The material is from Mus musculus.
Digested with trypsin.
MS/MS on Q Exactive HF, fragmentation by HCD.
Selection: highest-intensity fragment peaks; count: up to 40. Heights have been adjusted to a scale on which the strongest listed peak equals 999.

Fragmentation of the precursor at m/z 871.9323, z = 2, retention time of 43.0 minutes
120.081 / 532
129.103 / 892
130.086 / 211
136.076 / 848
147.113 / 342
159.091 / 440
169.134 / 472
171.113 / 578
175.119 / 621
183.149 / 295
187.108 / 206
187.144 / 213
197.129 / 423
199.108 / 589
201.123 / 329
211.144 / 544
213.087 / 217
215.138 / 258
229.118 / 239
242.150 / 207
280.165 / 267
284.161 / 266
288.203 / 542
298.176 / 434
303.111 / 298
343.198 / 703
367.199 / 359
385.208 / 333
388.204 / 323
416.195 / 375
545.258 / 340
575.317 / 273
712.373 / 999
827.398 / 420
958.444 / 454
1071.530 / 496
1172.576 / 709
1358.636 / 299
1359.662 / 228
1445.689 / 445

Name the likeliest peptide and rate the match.
TPVSWTLMDHTGELR, very strong, 99%

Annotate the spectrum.
mz,ion
175.119,y1
288.203,y2
575.317,y5
712.373,y6
827.398,y7
958.444,y8
1071.530,y9
1172.576,y10
1358.636,y11
1445.689,y12
199.108,b2
298.176,b3
385.208,b4
280.165,b3-H2O
367.199,b4-H2O
171.113,a2
169.134,internal PV-CO
187.108,internal VS
187.144,internal TL-CO
197.129,internal PV
215.138,internal TL
284.161,internal PVS
159.091,W immonium